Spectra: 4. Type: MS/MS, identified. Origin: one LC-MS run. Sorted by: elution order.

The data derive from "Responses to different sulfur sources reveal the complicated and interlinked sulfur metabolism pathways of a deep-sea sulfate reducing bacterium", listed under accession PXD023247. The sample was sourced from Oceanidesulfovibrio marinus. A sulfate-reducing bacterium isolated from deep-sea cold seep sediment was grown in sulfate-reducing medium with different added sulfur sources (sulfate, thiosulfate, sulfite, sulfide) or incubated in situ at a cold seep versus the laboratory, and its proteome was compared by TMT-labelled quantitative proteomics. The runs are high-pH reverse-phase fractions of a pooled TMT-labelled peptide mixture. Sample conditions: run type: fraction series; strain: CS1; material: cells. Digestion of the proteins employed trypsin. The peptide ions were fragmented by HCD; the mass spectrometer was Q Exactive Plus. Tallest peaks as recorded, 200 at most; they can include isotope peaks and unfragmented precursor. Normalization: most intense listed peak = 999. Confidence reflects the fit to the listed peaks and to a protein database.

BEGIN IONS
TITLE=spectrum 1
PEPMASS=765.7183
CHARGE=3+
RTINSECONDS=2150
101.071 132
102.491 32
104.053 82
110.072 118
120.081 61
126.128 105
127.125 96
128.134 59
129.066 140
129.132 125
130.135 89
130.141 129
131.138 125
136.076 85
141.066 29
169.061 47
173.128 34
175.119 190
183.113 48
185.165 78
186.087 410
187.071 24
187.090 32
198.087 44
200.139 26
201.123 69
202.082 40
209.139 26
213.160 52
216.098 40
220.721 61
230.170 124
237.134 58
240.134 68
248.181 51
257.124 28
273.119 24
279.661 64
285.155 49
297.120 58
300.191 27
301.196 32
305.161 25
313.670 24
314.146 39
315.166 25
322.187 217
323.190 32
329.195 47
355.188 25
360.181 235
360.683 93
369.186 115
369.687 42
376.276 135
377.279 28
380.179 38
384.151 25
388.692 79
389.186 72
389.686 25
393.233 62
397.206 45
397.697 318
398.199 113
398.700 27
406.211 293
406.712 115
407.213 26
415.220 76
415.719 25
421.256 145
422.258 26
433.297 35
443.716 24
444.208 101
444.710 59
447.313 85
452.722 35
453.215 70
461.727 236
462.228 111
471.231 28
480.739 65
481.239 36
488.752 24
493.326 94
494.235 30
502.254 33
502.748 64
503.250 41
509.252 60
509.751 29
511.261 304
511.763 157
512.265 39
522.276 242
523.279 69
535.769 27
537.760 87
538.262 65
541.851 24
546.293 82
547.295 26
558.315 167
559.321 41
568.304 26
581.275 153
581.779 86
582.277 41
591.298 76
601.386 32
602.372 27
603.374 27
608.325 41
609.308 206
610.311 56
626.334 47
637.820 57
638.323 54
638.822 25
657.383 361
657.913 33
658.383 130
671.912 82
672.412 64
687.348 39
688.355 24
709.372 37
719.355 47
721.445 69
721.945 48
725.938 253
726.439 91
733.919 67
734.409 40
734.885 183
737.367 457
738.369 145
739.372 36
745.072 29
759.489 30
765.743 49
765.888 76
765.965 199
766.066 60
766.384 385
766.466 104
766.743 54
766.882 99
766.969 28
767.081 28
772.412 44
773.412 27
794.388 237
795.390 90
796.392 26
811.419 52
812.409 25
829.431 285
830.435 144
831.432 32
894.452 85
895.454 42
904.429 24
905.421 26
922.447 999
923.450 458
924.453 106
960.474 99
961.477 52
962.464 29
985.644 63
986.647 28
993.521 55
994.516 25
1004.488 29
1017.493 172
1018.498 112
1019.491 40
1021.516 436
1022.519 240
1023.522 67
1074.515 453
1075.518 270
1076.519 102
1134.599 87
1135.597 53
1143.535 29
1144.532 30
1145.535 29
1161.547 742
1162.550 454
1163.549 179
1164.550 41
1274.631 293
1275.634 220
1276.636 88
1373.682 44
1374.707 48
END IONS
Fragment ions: immonium Q = 101.071 | immonium M = 104.053 | immonium H = 110.072 | immonium F = 120.081 | tag reporter = 126.128 | tag reporter = 127.125 | tag reporter = 128.134 | tag reporter = 129.132 | tag reporter = 130.135 | tag reporter = 130.141 | tag reporter = 131.138 | immonium Y = 136.076 | int(LS-28) = 173.128 | y1 = 175.119 | int(LS-18) = 183.113 | int(VL-28) = 185.165 | int(QG) = 186.087 | int(QG)+i = 187.090 | int(SQ-18) = 198.087 | int(LS) = 201.123 | int(SGG) = 202.082 | int(VH-28) = 209.139 | int(VL) = 213.160 | int(SQ) = 216.098 | whole tag = 230.170 | int(VH) = 237.134 | int(SQG) = 273.119 | y4^2 = 279.661 | int(GQV) = 285.155 | int(VLS) = 300.191 | y2-17 = 305.161 | int(QGQ) = 314.146 | int(LSGG) = 315.166 | y2 = 322.187 | y2+i = 323.190 | y5^2 = 329.195 | b1 = 393.233 | y7-18^2 = 406.211 | y7-18^2+i = 406.712 | y7-18^2+2i = 407.213 | y7^2 = 415.220 | y7^2+i = 415.719 | y3 = 421.256 | y3+i = 422.258 | y8^2 = 480.739 | y8^2+i = 481.239 | y9^2 = 509.252 | y9^2+i = 509.751 | b2 = 522.276 | b2+i = 523.279 | y10^2 = 537.760 | y10^2+i = 538.262 | y4 = 558.315 | y4+i = 559.321 | y11^2 = 581.275 | y11^2+i = 581.779 | y11^2+2i = 582.277 | b3-18 = 591.298 | b3 = 609.308 | b3+i = 610.311 | y12^2 = 637.820 | y12^2+i = 638.323 | y12^2+2i = 638.822 | y5 = 657.383 | y5+i = 658.383 | y13^2 = 687.348 | a4 = 709.372 | b4-18 = 719.355 | b4 = 737.367 | b4+i = 738.369 | b4+2i = 739.372 | y6 = 772.412 | y6+i = 773.412 | b5 = 794.388 | b5+i = 795.390 | b5+2i = 796.392 | y7-18 = 811.419 | y7-17 = 812.409 | y7 = 829.431 | y7+i = 830.435 | y7+2i = 831.432 | a6 = 894.452 | a6+i = 895.454 | b6-18 = 904.429 | b6-17 = 905.421 | b6 = 922.447 | b6+i = 923.450 | b6+2i = 924.453 | y8 = 960.474 | y8+i = 961.477 | a7 = 993.521 | a7+i = 994.516 | b7-17 = 1004.488 | y9 = 1017.493 | y9+i = 1018.498 | b7 = 1021.516 | b7+i = 1022.519 | b7+2i = 1023.522 | y10 = 1074.515 | y10+i = 1075.518 | y10+2i = 1076.519 | b8 = 1134.599 | b8+i = 1135.597 | y11-18 = 1143.535 | y11-18+i = 1144.532 | y11-18+2i = 1145.535 | y11 = 1161.547 | y11+i = 1162.550 | y11+2i = 1163.549 | y11+3i = 1164.550 | y12 = 1274.631 | y12+i = 1275.634 | y12+2i = 1276.636
Sequence: [TMT6plex]-YESQGQVLSGGMGDVHVFR
Reliability: firm, 99%
Other possibilities: n/a
Formula: C97[13C]4H156N27[15N]O31S; Monoisotopic mass: 2294.1317 Da; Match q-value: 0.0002; Residues the ladder does not order: none

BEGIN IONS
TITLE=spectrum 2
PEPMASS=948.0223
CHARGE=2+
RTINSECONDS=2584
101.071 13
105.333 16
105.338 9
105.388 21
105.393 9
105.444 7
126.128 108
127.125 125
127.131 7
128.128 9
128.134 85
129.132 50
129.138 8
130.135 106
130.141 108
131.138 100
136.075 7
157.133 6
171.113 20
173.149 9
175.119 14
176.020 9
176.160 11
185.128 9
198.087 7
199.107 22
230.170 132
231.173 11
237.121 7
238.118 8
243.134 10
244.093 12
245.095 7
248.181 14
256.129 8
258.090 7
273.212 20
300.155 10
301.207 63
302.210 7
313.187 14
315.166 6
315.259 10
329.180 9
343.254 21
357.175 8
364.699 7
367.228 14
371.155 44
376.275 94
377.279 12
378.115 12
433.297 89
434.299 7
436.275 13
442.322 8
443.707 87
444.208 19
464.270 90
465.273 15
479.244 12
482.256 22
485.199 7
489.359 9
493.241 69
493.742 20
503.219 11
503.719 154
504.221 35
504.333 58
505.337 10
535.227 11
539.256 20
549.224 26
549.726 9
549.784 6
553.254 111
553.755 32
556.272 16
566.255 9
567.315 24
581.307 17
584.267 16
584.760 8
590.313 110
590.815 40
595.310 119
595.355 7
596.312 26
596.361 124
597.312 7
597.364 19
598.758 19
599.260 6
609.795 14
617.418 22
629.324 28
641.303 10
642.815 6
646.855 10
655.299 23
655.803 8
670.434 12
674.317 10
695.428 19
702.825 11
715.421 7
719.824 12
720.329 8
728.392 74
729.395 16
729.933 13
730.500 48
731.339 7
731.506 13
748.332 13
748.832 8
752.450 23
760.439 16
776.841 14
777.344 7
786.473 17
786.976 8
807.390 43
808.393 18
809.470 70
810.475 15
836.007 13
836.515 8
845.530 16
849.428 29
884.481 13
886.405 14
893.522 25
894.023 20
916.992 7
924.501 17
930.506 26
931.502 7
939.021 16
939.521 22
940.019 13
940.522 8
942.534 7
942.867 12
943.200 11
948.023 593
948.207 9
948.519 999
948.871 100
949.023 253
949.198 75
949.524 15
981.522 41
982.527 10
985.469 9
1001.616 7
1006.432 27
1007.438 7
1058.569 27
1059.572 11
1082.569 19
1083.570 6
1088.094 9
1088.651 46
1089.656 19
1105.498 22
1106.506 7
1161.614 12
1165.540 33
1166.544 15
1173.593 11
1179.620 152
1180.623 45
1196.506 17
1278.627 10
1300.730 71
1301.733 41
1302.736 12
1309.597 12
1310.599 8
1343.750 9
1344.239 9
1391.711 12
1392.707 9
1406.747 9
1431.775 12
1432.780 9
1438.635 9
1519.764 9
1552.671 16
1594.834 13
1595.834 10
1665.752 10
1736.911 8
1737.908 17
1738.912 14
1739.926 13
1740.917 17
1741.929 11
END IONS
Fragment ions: immonium Q = 101.071 | tag reporter = 126.128 | tag reporter = 127.125 | tag reporter = 127.131 | tag reporter = 128.128 | tag reporter = 128.134 | tag reporter = 129.132 | tag reporter = 129.138 | tag reporter = 130.135 | tag reporter = 130.141 | tag reporter = 131.138 | immonium Y = 136.075 | whole tag = 230.170 | whole tag+i = 231.173 | a1 = 273.212 | b1 = 301.207 | b1+i = 302.210 | y1 = 376.275 | y1+i = 377.279 | a2 = 436.275 | b2 = 464.270 | b2+i = 465.273 | y2 = 504.333 | y2+i = 505.337 | a3 = 567.315 | b3 = 595.310 | b3+i = 596.312 | b3+2i = 597.312 | y3 = 617.418 | y4 = 730.500 | y4+i = 731.506 | b5 = 807.390 | b5+i = 808.393 | y5 = 845.530 | prec-18^2 = 939.021 | prec-18^2+i = 939.521 | prec-18^2+2i = 940.019 | prec-18^2+3i = 940.522 | prec^2 = 948.023 | prec^2+i = 948.519 | prec^2+2i = 949.023 | prec^2+3i = 949.524 | y7 = 1001.616 | y8 = 1088.651 | y8+i = 1089.656 | b9 = 1165.540 | b9+i = 1166.544 | b10 = 1278.627 | y10 = 1300.730 | y10+i = 1301.733 | y10+2i = 1302.736 | b11 = 1391.711 | b11+i = 1392.707 | y11 = 1431.775 | y11+i = 1432.780 | b12 = 1519.764 | y12 = 1594.834 | y12+i = 1595.834
Sequence: [TMT6plex]-AYMPDSGVDLIQK[TMT6plex]
Reliability: firm, 99%
Other possibilities: n/a
Formula: C79[13C]8H141N17[15N]2O25S; Monoisotopic mass: 1894.0276 Da; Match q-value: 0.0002; Residues the ladder does not order: P4-D5, G7-V8

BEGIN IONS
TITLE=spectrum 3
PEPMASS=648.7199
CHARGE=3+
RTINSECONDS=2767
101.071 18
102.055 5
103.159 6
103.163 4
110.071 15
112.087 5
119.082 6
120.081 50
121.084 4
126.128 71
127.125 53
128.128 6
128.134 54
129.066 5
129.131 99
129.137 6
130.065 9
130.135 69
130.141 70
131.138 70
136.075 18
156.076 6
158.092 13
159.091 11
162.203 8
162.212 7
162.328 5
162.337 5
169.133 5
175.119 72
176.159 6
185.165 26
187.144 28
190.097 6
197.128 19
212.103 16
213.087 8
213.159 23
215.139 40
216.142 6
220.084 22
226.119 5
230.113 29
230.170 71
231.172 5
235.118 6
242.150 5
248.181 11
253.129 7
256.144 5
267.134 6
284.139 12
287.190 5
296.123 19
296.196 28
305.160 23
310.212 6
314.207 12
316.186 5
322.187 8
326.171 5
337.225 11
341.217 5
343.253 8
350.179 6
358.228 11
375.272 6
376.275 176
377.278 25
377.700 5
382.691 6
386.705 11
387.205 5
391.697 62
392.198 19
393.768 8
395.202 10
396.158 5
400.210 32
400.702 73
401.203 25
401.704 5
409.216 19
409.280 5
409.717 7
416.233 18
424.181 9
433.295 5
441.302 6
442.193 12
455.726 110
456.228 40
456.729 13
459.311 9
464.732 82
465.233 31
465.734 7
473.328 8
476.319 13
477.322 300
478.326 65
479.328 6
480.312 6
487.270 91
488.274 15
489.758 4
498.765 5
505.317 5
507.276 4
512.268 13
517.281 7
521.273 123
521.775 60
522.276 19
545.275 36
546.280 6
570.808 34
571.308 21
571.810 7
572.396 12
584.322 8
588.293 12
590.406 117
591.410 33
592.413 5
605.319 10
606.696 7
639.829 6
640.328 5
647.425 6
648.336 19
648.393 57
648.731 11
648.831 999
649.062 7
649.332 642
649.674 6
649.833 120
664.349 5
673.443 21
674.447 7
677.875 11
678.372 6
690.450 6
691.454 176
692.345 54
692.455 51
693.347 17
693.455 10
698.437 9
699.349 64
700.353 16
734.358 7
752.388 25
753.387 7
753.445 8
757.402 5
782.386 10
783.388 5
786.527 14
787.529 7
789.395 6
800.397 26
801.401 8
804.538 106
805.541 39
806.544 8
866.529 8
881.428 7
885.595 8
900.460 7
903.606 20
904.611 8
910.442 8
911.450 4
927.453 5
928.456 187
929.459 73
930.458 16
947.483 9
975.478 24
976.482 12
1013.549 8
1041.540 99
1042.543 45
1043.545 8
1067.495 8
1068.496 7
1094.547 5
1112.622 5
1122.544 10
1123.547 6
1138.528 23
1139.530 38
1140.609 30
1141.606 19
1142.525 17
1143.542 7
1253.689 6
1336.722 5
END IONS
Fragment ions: immonium Q = 101.071 | immonium E = 102.055 | tag reporter = 126.128 | tag reporter = 127.125 | tag reporter = 128.128 | tag reporter = 128.134 | tag reporter = 129.131 | tag reporter = 129.137 | tag reporter = 130.135 | tag reporter = 130.141 | tag reporter = 131.138 | int(LV-28) = 185.165 | int(IT-28) = 187.144 | int(IT-18) = 197.128 | int(TQ-18) = 212.103 | int(PD) = 213.087 | int(LV) = 213.159 | int(IT) = 215.139 | int(IT)+i = 216.142 | int(TQ) = 230.113 | whole tag = 230.170 | whole tag+i = 231.172 | int(QL) = 242.150 | y3-17^2 = 287.190 | int(VIT-18) = 296.196 | int(VIT) = 314.207 | int(TLT) = 316.186 | y4-18^2 = 337.225 | int(QLV) = 341.217 | b1 = 358.228 | y1 = 376.275 | y1+i = 377.278 | y5-18^2 = 393.768 | int(PDTQ) = 442.193 | y2-18 = 459.311 | y2 = 477.322 | y2+i = 478.326 | y2+2i = 479.328 | b2 = 487.270 | b2+i = 488.274 | y3-18 = 572.396 | b3 = 584.322 | y3 = 590.406 | y3+i = 591.410 | y3+2i = 592.413 | y4-18 = 673.443 | y4-18+i = 674.447 | y4 = 691.454 | y4+i = 692.455 | y4+2i = 693.455 | b4 = 699.349 | b4+i = 700.353 | b5-18 = 782.386 | b5-18+i = 783.388 | y5-18 = 786.527 | y5-18+i = 787.529 | b5 = 800.397 | b5+i = 801.401 | y5 = 804.538 | y5+i = 805.541 | y5+2i = 806.544 | y6-18 = 885.595 | a6 = 900.460 | y6 = 903.606 | y6+i = 904.611 | b6-18 = 910.442 | b6-18+i = 911.450 | b6 = 928.456 | b6+i = 929.459 | b6+2i = 930.458 | a7 = 1013.549 | b7 = 1041.540 | b7+i = 1042.543 | b7+2i = 1043.545 | b8 = 1140.609 | b8+i = 1141.606 | b9 = 1253.689 | b10-18 = 1336.722
Sequence: [TMT6plex]-QEPDTQLVITLTK[TMT6plex]
Reliability: firm, 99%
Other possibilities: n/a
Formula: C81[13C]8H152N18[15N]2O27; Monoisotopic mass: 1943.1345 Da; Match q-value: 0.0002; Residues the ladder does not order: none
Another precursor seems to contribute: [TMT6plex]-GEEFPWFR (2+), giving y1 = 175.119 | y2 = 322.187 | b2 = 416.233 | b3 = 545.275 | y4 = 605.319 | b4 = 692.345 | y5 = 752.388 | b5 = 789.395 | y6 = 881.428 | b6 = 975.478 | b7 = 1122.544

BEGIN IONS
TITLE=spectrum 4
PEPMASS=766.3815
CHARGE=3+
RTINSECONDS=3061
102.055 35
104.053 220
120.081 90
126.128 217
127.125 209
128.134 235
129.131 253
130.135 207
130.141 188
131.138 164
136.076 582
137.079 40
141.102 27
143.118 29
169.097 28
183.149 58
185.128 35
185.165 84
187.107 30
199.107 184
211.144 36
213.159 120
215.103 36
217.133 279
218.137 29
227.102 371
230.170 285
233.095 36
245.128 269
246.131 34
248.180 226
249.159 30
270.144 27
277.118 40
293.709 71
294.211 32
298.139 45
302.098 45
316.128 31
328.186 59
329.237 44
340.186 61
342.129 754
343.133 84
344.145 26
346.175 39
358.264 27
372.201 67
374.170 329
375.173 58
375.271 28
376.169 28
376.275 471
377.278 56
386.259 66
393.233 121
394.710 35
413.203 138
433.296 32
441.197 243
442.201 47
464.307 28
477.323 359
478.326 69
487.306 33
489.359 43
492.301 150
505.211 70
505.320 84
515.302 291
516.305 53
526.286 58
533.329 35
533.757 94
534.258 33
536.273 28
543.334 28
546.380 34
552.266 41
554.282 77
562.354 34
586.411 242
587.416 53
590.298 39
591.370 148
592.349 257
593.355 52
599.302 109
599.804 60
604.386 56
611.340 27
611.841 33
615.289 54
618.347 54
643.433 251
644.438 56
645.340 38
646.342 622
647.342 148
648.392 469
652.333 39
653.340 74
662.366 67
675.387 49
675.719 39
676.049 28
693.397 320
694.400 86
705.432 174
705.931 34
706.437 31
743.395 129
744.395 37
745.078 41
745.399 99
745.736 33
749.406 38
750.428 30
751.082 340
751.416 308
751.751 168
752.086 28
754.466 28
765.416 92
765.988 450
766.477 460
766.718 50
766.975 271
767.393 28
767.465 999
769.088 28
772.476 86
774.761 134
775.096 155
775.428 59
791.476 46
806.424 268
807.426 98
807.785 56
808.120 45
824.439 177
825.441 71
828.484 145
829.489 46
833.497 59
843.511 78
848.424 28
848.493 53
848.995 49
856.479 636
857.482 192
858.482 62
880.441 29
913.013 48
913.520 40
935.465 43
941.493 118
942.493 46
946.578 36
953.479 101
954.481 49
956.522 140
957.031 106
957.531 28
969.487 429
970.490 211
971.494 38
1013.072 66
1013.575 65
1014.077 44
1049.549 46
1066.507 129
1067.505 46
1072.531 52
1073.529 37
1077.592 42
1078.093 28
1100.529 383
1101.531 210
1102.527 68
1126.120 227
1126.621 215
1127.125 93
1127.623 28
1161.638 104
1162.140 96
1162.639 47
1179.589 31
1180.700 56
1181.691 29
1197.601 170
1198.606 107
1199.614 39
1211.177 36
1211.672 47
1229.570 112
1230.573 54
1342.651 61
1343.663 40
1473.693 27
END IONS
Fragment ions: immonium E = 102.055 | immonium M = 104.053 | immonium F = 120.081 | tag reporter = 126.128 | tag reporter = 127.125 | tag reporter = 128.134 | tag reporter = 129.131 | tag reporter = 130.135 | tag reporter = 130.141 | tag reporter = 131.138 | immonium Y = 136.076 | immonium Y+i = 137.079 | whole tag = 230.170 | b1 = 329.237 | a2 = 358.264 | int(PFE) = 374.170 | int(PFE)+i = 375.173 | int(MPF) = 376.169 | y1 = 376.275 | y1+i = 377.278 | b2 = 386.259 | y2 = 477.323 | y2+i = 478.326 | int(MPFE) = 505.211 | b3 = 533.329 | y8-18^2 = 590.298 | y3 = 592.349 | y3+i = 593.355 | y8^2 = 599.302 | y8^2+i = 599.804 | b4 = 662.366 | y4-18 = 675.387 | y4 = 693.397 | y4+i = 694.400 | b5 = 749.406 | b6 = 806.424 | b6+i = 807.426 | y5 = 824.439 | y5+i = 825.441 | y6-18 = 935.465 | a7 = 941.493 | a7+i = 942.493 | y6 = 953.479 | y6+i = 954.481 | b7 = 969.487 | b7+i = 970.490 | b7+2i = 971.494 | a8 = 1072.531 | a8+i = 1073.529 | b8 = 1100.529 | b8+i = 1101.531 | b8+2i = 1102.527 | b11 = 1473.693
Sequence: [TMT6plex]-VGFESGYMPFEMTDTK[TMT6plex]
Reliability: firm, 99%
Other possibilities: n/a
Formula: C98[13C]8H159N19[15N]2O31S2; Monoisotopic mass: 2296.1161 Da; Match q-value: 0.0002; Residues the ladder does not order: P9-F10